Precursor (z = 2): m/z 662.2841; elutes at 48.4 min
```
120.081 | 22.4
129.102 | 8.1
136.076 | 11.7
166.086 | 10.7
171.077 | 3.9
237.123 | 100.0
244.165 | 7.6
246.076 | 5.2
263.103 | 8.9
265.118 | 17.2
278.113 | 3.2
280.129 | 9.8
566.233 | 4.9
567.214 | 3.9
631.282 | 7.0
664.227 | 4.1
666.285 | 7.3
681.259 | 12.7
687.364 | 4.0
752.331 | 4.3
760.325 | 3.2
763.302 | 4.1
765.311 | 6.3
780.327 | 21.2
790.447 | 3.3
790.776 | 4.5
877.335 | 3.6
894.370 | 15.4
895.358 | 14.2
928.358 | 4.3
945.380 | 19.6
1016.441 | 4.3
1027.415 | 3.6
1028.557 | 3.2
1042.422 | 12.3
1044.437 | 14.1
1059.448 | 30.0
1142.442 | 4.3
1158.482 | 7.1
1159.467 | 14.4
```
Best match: TYNGQEHDVNF
Match confidence: 99%
Could also be: none
PTMs: none
Mass error: +0.7 ppm
Share of listed intensity explained: 59%
Bonds covered: 5 of 10
Organism: Homo sapiens
Neutral mass: 1322.554 Da
Residues the ladder does not order: T1-Y2, N3-Q5, H7-V9
Fragment ions: 120.081: Imm-F, 136.076: Imm-Y, 166.086: y_1, 237.123: a_2, 263.103: y_2-NH3, 265.118: b_2, 278.113: YN internal, 280.129: y_2, 631.282: y_5, 760.325: y_6, 1016.441: a_9, 1027.415: b_9-NH3, 1042.422: y_9-NH3, 1044.437: b_9, 1059.448: y_9, 1158.482: b_10

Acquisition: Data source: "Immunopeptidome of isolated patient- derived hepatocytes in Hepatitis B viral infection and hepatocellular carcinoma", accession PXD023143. Sample organism: Homo sapiens. Peptides analyzed as is, no protease digest. Acquisition: HCD on Orbitrap Fusion Lumos.